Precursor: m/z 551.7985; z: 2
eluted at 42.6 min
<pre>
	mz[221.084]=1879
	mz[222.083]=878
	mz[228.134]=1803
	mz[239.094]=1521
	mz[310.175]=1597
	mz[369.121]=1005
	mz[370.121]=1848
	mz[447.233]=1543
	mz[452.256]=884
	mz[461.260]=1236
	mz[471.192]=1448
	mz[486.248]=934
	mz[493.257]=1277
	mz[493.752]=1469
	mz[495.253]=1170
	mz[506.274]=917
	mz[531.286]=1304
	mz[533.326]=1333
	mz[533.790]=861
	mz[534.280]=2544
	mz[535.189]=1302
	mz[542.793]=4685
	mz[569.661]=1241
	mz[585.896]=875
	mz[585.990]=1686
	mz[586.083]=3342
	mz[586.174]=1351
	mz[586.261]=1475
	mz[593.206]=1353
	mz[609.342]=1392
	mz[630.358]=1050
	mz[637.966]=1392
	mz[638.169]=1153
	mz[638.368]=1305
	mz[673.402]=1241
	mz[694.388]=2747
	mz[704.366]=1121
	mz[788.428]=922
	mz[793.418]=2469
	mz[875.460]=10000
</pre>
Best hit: VQSDLLHKY, near certain
Modified residues: none; Chemical formula: C50H79N13O15; Calculated monoisotopic mass: 1101.5819 Da; Explained intensity: 42%; Protein's organism: Homo sapiens; Measured neutral mass: 1101.582 Da; Residues the ladder does not order: V1-Q2
Labelled peaks: 875.46 = y7; 542.79 = precursor-H2O++; 793.42 = b7; 228.13 = b2; 310.18 = y2; 447.23 = y3; 493.75 = y8-NH3++; 493.26 = y8-H2O++; 673.40 = y5; 461.26 = b8++; 788.43 = y6; 452.26 = b8-H2O++

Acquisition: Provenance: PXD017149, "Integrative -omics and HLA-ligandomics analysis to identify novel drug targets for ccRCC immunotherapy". Sample: Homo sapiens. Sample conditions: material: tumor tissue; clinical group: clear cell renal cell carcinoma; extract: HLA class I peptides (W6/32 immunoprecipitation). Prep note: protease digestion skipped. Which instrument and fragmentation? LTQ Orbitrap and CID.